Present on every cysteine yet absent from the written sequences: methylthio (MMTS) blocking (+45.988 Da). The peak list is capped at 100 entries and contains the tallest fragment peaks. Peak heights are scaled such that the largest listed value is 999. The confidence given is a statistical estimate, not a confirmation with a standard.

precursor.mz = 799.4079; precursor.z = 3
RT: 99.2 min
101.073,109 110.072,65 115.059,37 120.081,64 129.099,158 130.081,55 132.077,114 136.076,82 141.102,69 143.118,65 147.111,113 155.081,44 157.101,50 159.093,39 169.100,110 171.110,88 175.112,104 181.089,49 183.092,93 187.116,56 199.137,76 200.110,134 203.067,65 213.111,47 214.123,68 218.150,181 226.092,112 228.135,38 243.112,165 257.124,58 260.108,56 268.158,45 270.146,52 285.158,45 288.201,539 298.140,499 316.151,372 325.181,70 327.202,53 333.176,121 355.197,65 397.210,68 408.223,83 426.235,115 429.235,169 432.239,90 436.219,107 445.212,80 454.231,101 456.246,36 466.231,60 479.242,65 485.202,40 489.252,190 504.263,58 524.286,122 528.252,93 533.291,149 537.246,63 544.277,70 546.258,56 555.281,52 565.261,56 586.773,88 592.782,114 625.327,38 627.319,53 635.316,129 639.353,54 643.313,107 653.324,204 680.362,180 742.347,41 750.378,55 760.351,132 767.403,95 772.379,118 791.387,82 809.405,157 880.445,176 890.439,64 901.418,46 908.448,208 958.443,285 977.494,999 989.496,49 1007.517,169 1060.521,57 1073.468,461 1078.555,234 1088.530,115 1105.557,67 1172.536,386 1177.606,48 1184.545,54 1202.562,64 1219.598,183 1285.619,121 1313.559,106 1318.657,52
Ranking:
1. AQGPGLEPTGVAVNQPAEFTVDAK - 0.99
Modifications: none; Elemental formula: C105H166N28O36; Error: -0.0 ppm; Matched intensity: 48%; Bonds covered: 18 of 23; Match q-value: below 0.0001; Protein match: Filamin (Q90WF1); Location: 661-684; Organism: Gallus gallus
Peak labels: 147.111 (y1), 218.150 (y2), 333.176 (y3), 432.239 (y4), 533.291 (y5), 680.362 (y6), 809.405 (y7), 880.445 (y8), 977.494 (y9), 489.252 (y9++), 1105.557 (y10), 1219.598 (y11), 1318.657 (y12), 257.124 (b3), 524.286 (b6), 653.324 (b7), 750.378 (b8), 908.448 (b10), 1007.517 (b11), 1078.555 (b12), 316.151 (y3-NH3), 791.387 (y7-H2O), 1088.530 (y10-NH3), 544.277 (y10-H2O++), 1202.562 (y11-NH3), 635.316 (b7-H2O), 890.439 (b10-H2O), 989.496 (b11-H2O), 625.327 (a7), 155.081 (internal GP), 228.135 (internal GVA), 285.158 (internal AVN), 298.140 (internal PAE), 327.202 (internal GVAV), 355.197 (internal PTGV), 397.210 (internal PGLE), 426.235 (internal PTGVA), 546.258 (internal PAEFT), 120.081 (F immonium)

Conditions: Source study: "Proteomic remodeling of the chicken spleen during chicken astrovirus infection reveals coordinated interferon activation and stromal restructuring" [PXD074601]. The origin of the sample is Gallus gallus. Recorded for this sample: strain: specific-pathogen-free White Leghorn; material: spleen; time: 4 days post-infection. Digestion protease: trypsin. Tandem mass spectra were obtained on Q Exactive.